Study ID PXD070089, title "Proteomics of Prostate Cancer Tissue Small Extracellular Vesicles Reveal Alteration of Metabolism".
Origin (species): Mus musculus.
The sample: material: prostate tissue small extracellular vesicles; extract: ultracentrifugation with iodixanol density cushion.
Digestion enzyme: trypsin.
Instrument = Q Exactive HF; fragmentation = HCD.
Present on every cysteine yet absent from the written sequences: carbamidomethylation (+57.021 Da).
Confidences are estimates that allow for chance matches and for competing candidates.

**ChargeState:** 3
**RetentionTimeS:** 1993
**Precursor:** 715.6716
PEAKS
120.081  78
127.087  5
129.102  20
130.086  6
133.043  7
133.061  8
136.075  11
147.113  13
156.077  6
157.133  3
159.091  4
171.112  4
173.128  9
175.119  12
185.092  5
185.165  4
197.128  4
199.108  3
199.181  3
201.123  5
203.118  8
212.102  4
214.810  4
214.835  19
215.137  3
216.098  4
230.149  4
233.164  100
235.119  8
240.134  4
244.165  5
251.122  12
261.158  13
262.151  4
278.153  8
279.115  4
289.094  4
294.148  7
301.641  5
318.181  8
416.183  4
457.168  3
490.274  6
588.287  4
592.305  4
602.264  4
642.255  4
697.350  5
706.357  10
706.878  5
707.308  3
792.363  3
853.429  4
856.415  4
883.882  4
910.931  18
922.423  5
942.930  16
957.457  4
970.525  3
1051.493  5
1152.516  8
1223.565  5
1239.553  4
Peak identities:
233.16,a2
120.08,imm F
129.10,y1-H2O
942.93,y17²⁺
147.11,y1
261.16,b2
136.08,imm Y
173.13,internal SI-CO
278.15,y2
318.18,b3
130.09,y1-NH3
201.12,internal SI
922.42,b9
697.35,y12²⁺
1223.57,y10
592.31,y5
216.10,internal SAG
957.46,y8
856.42,y7
171.11,internal IG
Possible peptides: {"FIGM[Oxidation]ESAGIHETTYNSIMK": "high, 99%"}
Mods: oxidation on M4
Theoretical neutral mass: 2143.9918 Da
Precursor error: +0.5 ppm
Share of listed intensity explained: 56%
Cleavages seen: 9 of 18
Observed mass: 2143.993 Da
Peptide ends: one end was not made by the enzyme
Stretches of unproven order: F1-I2, M4-A7, G8-I9, H10-E11, T13-Y14, N15-I17